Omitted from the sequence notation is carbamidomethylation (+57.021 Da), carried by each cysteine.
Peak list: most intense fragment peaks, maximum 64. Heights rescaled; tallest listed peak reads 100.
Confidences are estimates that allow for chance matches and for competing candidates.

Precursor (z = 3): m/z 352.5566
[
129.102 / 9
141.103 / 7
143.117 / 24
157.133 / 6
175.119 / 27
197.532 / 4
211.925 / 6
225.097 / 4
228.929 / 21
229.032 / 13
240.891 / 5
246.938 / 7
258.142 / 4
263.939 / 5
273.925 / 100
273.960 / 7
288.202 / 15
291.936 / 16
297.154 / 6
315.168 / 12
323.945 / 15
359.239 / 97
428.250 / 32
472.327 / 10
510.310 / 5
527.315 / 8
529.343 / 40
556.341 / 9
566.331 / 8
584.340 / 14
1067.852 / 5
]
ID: KELGVGIALR, probability 99%
Mods: none
Calculated mass: 1054.6499 Da
Precursor mass error: -1.8 ppm
Backbone bonds with an ion: 7 of 9
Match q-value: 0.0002
Source protein: Fatty acid-binding protein 5 (FABP5, Q01469)
Residues: 24-33
Marked peaks: 175.119: y1, 258.142: b2, 288.202: y2, 359.239: y3, 428.250: b4, 472.327: y4, 527.315: b5, 529.343: y5, 556.341: a6, 566.331: b6-H2O, 584.340: b6

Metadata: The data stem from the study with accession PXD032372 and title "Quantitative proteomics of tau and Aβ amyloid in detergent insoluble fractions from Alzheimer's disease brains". Sample source (organism): Homo sapiens. Conditions of this sample: material: frontal cortex; clinical group: Alzheimer's disease. The digesting enzyme was Lys-N. Instrument: Orbitrap Eclipse (fragmentation by HCD).